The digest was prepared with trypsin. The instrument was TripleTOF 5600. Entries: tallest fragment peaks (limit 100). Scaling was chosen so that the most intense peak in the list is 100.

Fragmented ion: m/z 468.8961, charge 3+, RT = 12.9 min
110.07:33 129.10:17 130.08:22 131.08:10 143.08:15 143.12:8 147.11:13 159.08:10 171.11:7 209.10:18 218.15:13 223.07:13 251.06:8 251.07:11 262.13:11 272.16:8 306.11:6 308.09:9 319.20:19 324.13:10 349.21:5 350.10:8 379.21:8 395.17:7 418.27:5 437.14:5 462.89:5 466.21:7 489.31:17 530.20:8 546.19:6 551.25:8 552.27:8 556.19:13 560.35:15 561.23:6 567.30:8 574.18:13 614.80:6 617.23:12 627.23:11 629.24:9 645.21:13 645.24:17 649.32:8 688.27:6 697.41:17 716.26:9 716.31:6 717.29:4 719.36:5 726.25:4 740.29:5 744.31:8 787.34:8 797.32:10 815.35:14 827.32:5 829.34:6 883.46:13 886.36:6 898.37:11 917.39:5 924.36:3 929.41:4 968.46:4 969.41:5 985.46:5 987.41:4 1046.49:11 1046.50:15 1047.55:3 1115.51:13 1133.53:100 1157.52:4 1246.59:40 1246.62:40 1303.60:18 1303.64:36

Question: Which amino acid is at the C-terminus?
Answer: Lysine, written K.

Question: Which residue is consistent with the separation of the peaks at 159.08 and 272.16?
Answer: Delta = 113.08; match: leucine or isoleucine (L/I) (residue mass 113.08).

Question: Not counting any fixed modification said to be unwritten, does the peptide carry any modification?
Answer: Yes, list dioxidation on M5.

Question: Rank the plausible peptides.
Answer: TGLSM[Dioxidation]GEHAAVTAK - 0.90

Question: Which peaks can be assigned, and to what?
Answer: 110.07: immonium H, 130.08: y1-NH3, 131.08: a2, 143.08: internal AA, 143.12: internal GL-CO, 147.11: y1, 159.08: b2, 171.11: internal GL, 209.10: internal HA, 218.15: y2, 223.07: internal SM[Dioxidation]-CO, 251.07: internal SM[Dioxidation], 272.16: b3, 308.09: internal SM[Dioxidation]G, 319.20: y3, 324.13: internal GEH, 349.21: y7 2+, 350.10: internal M[Dioxidation]GE, 379.21: internal HAAV, 395.17: internal GEHA, 418.27: y4, 437.14: internal SM[Dioxidation]GE, 462.89: parent-H2O 3+, 489.31: y5, 560.35: y6, 561.23: b6-H2O, 614.80: y12-H2O 2+, 697.41: y7, 827.32: b8-H2O, 883.46: y9, 898.37: b9-H2O, 969.41: b10-H2O, 987.41: b10, 1046.49: y10, 1115.51: y11-H2O, 1133.53: y11, 1246.62: y12, 1303.64: y13